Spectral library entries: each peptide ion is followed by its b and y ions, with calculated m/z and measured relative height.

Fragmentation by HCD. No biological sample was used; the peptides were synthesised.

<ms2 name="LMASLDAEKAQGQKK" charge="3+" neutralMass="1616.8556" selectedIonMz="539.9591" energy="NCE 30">
<peak_list>
  <ion MZ="147.113" intensity="41" annotation="y_1"/>
  <ion MZ="245.132" intensity="117" annotation="b_2"/>
  <ion MZ="275.208" intensity="20" annotation="y_2"/>
  <ion MZ="316.169" intensity="15" annotation="b_3"/>
  <ion MZ="394.243" intensity="4" annotation="y_7++"/>
  <ion MZ="403.201" intensity="4" annotation="b_4"/>
  <ion MZ="460.288" intensity="24" annotation="y_4"/>
  <ion MZ="494.283" intensity="37" annotation="y_9++"/>
  <ion MZ="551.796" intensity="69" annotation="y_10++"/>
  <ion MZ="588.346" intensity="13" annotation="y_5"/>
  <ion MZ="608.338" intensity="78" annotation="y_11++"/>
  <ion MZ="651.854" intensity="201" annotation="y_12++"/>
  <ion MZ="659.383" intensity="37" annotation="y_6"/>
  <ion MZ="687.373" intensity="1000" annotation="y_13++"/>
  <ion MZ="752.893" intensity="285" annotation="y_14++"/>
  <ion MZ="787.478" intensity="25" annotation="y_7"/>
  <ion MZ="916.521" intensity="18" annotation="y_8"/>
  <ion MZ="987.558" intensity="20" annotation="y_9"/>
  <ion MZ="1102.585" intensity="21" annotation="y_10"/>
</peak_list>
</ms2>

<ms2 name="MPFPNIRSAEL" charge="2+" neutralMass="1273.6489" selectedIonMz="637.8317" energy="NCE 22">
<peak_list>
  <ion MZ="132.102" intensity="34" annotation="y_1"/>
  <ion MZ="229.101" intensity="152" annotation="b_2"/>
  <ion MZ="261.145" intensity="22" annotation="y_2"/>
  <ion MZ="332.182" intensity="8" annotation="y_3"/>
  <ion MZ="376.169" intensity="674" annotation="b_3"/>
  <ion MZ="419.214" intensity="9" annotation="y_4"/>
  <ion MZ="450.251" intensity="167" annotation="y_8++"/>
  <ion MZ="472.245" intensity="8" annotation="b_8++"/>
  <ion MZ="473.222" intensity="17" annotation="b_4"/>
  <ion MZ="507.763" intensity="33" annotation="b_9++"/>
  <ion MZ="523.785" intensity="901" annotation="y_9++"/>
  <ion MZ="572.311" intensity="948" annotation="y_10++"/>
  <ion MZ="575.315" intensity="58" annotation="y_5"/>
  <ion MZ="688.399" intensity="25" annotation="y_6"/>
  <ion MZ="700.349" intensity="24" annotation="b_6"/>
  <ion MZ="802.442" intensity="68" annotation="y_7"/>
  <ion MZ="856.450" intensity="17" annotation="b_7"/>
  <ion MZ="899.495" intensity="1000" annotation="y_8"/>
  <ion MZ="1014.519" intensity="40" annotation="b_9"/>
  <ion MZ="1046.563" intensity="316" annotation="y_9"/>
  <ion MZ="1143.616" intensity="188" annotation="y_10"/>
</peak_list>
</ms2>

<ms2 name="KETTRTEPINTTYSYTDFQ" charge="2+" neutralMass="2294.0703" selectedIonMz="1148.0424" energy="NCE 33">
<peak_list>
  <ion MZ="147.076" intensity="858" annotation="y_1"/>
  <ion MZ="258.145" intensity="46" annotation="b_2"/>
  <ion MZ="294.145" intensity="1000" annotation="y_2"/>
  <ion MZ="359.193" intensity="49" annotation="b_3"/>
  <ion MZ="409.172" intensity="143" annotation="y_3"/>
  <ion MZ="510.219" intensity="232" annotation="y_4"/>
  <ion MZ="528.788" intensity="43" annotation="b_9++"/>
  <ion MZ="585.809" intensity="107" annotation="b_10++"/>
  <ion MZ="616.341" intensity="118" annotation="b_5"/>
  <ion MZ="636.333" intensity="130" annotation="b_11++"/>
  <ion MZ="686.857" intensity="221" annotation="b_12++"/>
  <ion MZ="717.389" intensity="57" annotation="b_6"/>
  <ion MZ="760.315" intensity="88" annotation="y_6"/>
  <ion MZ="768.389" intensity="164" annotation="b_13++"/>
  <ion MZ="811.905" intensity="253" annotation="b_14++"/>
  <ion MZ="846.432" intensity="783" annotation="b_7"/>
  <ion MZ="893.436" intensity="68" annotation="b_15++"/>
  <ion MZ="923.378" intensity="46" annotation="y_7"/>
  <ion MZ="943.484" intensity="28" annotation="b_8"/>
  <ion MZ="943.960" intensity="91" annotation="b_16++"/>
  <ion MZ="1001.474" intensity="328" annotation="b_17++"/>
  <ion MZ="1056.568" intensity="258" annotation="b_9"/>
  <ion MZ="1075.008" intensity="102" annotation="b_18++"/>
  <ion MZ="1170.611" intensity="205" annotation="b_10"/>
  <ion MZ="1271.659" intensity="75" annotation="b_11"/>
  <ion MZ="1372.707" intensity="70" annotation="b_12"/>
  <ion MZ="1535.770" intensity="54" annotation="b_13"/>
</peak_list>
</ms2>

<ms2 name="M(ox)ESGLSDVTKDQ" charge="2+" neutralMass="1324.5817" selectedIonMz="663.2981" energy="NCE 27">
<peak_list>
  <ion MZ="147.076" intensity="194" annotation="y_1"/>
  <ion MZ="262.103" intensity="319" annotation="y_2"/>
  <ion MZ="277.085" intensity="772" annotation="b_2"/>
  <ion MZ="364.117" intensity="307" annotation="b_3"/>
  <ion MZ="390.198" intensity="418" annotation="y_3"/>
  <ion MZ="421.139" intensity="177" annotation="b_4"/>
  <ion MZ="491.246" intensity="646" annotation="y_4"/>
  <ion MZ="525.259" intensity="27" annotation="y_10++"/>
  <ion MZ="534.223" intensity="278" annotation="b_5"/>
  <ion MZ="589.780" intensity="10" annotation="y_11++"/>
  <ion MZ="590.264" intensity="142" annotation="b_11++"/>
  <ion MZ="590.314" intensity="178" annotation="y_5"/>
  <ion MZ="621.255" intensity="88" annotation="b_6"/>
  <ion MZ="705.341" intensity="355" annotation="y_6"/>
  <ion MZ="736.282" intensity="111" annotation="b_7"/>
  <ion MZ="792.373" intensity="1000" annotation="y_7"/>
  <ion MZ="835.350" intensity="149" annotation="b_8"/>
  <ion MZ="905.457" intensity="168" annotation="y_8"/>
  <ion MZ="936.398" intensity="77" annotation="b_9"/>
  <ion MZ="962.479" intensity="547" annotation="y_9"/>
  <ion MZ="1049.511" intensity="917" annotation="y_10"/>
  <ion MZ="1064.493" intensity="72" annotation="b_10"/>
  <ion MZ="1178.554" intensity="71" annotation="y_11"/>
  <ion MZ="1179.520" intensity="184" annotation="b_11"/>
</peak_list>
</ms2>

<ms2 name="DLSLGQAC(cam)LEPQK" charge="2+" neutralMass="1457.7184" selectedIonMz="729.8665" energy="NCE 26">
<peak_list>
  <ion MZ="147.113" intensity="70" annotation="y_1"/>
  <ion MZ="229.118" intensity="247" annotation="b_2"/>
  <ion MZ="275.171" intensity="20" annotation="y_2"/>
  <ion MZ="316.150" intensity="305" annotation="b_3"/>
  <ion MZ="372.224" intensity="729" annotation="y_3"/>
  <ion MZ="429.234" intensity="40" annotation="b_4"/>
  <ion MZ="486.256" intensity="54" annotation="b_5"/>
  <ion MZ="487.242" intensity="21" annotation="y_8++"/>
  <ion MZ="501.267" intensity="137" annotation="y_4"/>
  <ion MZ="515.753" intensity="43" annotation="y_9++"/>
  <ion MZ="572.295" intensity="116" annotation="y_10++"/>
  <ion MZ="614.351" intensity="80" annotation="y_5"/>
  <ion MZ="615.811" intensity="136" annotation="y_11++"/>
  <ion MZ="685.352" intensity="78" annotation="b_7"/>
  <ion MZ="774.381" intensity="292" annotation="y_6"/>
  <ion MZ="845.419" intensity="431" annotation="y_7"/>
  <ion MZ="958.466" intensity="18" annotation="b_9"/>
  <ion MZ="973.477" intensity="190" annotation="y_8"/>
  <ion MZ="1030.499" intensity="1000" annotation="y_9"/>
  <ion MZ="1087.509" intensity="75" annotation="b_10"/>
  <ion MZ="1143.583" intensity="196" annotation="y_10"/>
  <ion MZ="1230.615" intensity="178" annotation="y_11"/>
</peak_list>
</ms2>

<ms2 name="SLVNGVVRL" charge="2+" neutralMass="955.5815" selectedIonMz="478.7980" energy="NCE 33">
<peak_list>
  <ion MZ="132.102" intensity="5" annotation="y_1"/>
  <ion MZ="201.123" intensity="577" annotation="b_2"/>
  <ion MZ="288.203" intensity="52" annotation="y_2"/>
  <ion MZ="300.192" intensity="50" annotation="b_3"/>
  <ion MZ="329.206" intensity="6" annotation="y_6++"/>
  <ion MZ="378.740" intensity="6" annotation="y_7++"/>
  <ion MZ="387.271" intensity="143" annotation="y_3"/>
  <ion MZ="413.251" intensity="2" annotation="b_8++"/>
  <ion MZ="414.235" intensity="6" annotation="b_4"/>
  <ion MZ="471.256" intensity="5" annotation="b_5"/>
  <ion MZ="486.340" intensity="54" annotation="y_4"/>
  <ion MZ="543.361" intensity="365" annotation="y_5"/>
  <ion MZ="657.404" intensity="1000" annotation="y_6"/>
  <ion MZ="669.393" intensity="10" annotation="b_7"/>
  <ion MZ="756.473" intensity="655" annotation="y_7"/>
  <ion MZ="869.557" intensity="5" annotation="y_8"/>
</peak_list>
</ms2>